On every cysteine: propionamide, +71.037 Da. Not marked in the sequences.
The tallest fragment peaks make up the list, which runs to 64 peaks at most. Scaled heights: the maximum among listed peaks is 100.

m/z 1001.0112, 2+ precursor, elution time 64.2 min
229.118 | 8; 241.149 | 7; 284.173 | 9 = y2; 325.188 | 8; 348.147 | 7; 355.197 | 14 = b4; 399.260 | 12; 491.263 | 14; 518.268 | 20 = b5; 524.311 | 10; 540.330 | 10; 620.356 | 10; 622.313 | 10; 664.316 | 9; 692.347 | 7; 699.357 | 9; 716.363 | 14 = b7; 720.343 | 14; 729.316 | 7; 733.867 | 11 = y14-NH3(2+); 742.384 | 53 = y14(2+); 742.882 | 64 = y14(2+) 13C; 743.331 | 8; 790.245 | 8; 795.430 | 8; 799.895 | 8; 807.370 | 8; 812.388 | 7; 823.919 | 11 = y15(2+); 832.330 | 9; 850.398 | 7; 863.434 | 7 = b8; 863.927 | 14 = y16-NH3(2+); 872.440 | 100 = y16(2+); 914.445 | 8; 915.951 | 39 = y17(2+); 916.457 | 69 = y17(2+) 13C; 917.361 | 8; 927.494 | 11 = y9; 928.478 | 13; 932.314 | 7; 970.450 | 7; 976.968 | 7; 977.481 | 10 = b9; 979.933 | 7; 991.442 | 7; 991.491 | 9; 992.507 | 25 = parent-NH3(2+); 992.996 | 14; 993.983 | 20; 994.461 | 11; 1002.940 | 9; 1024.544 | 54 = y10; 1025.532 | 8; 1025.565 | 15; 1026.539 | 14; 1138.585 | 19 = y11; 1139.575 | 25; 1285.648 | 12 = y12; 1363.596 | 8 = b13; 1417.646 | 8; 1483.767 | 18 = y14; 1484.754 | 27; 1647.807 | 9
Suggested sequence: AVSPYPTFNPSSDVAALHK (prob. 99%)
Modified residues: none
Chemical formula: C91H137N23O28
Monoisotopic mass: 2000.0003 Da
Error: +3.7 ppm
Bond coverage: 10 of 18
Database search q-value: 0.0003
Organism: Homo sapiens
Observed mass: 2000.008 Da
Termini: one end was not made by the enzyme
Order not fixed by the main ion series: A1-V2, P6-T7, S11-D13, V14-L17, H18-K19

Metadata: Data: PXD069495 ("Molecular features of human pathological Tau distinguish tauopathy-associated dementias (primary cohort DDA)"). Derived from Homo sapiens. Protease: trypsin. Measurements were performed with timsTOF Pro as the instrument.